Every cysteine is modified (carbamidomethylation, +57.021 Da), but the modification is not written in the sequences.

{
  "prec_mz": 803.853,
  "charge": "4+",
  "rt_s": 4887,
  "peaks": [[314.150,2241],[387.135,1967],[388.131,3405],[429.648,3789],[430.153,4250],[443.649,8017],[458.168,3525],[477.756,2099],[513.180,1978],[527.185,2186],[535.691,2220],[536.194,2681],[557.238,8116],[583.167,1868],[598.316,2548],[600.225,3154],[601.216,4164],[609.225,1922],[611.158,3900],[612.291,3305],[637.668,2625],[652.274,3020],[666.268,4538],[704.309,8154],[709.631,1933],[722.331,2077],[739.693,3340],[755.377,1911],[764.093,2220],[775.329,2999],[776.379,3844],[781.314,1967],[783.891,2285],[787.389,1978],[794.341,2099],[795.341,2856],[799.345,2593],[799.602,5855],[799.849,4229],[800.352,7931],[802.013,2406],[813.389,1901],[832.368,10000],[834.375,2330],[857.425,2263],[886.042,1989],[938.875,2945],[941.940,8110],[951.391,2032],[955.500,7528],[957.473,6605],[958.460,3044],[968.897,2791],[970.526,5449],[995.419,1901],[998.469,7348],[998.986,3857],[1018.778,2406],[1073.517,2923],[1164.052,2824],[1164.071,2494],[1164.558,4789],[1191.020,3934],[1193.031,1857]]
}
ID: CPEAVFQPSFLGM(+15.99)ETAGIHETTYNSIMK with a calcium ion in place of two protons (+37.947 Da); the site is not settled
Assignment confidence: 35%
Annotated peaks:
y6+	755.38
y8+	957.47
y10++	612.29
y17++	968.90
y21++	1191.02
y21+++	794.34
b3+	387.14
b4+	458.17
b5+	557.24
b6+	704.31
b7+	832.37
precursor-H2O++++	799.35
precursor-NH3++++	799.60
precursor-NH3++++ 13C	799.85

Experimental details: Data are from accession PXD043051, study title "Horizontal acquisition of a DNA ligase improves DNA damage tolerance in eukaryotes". This sample is of Adineta vaga origin. The peptides result from digestion with trypsin. Spectrometer: timsTOF Pro.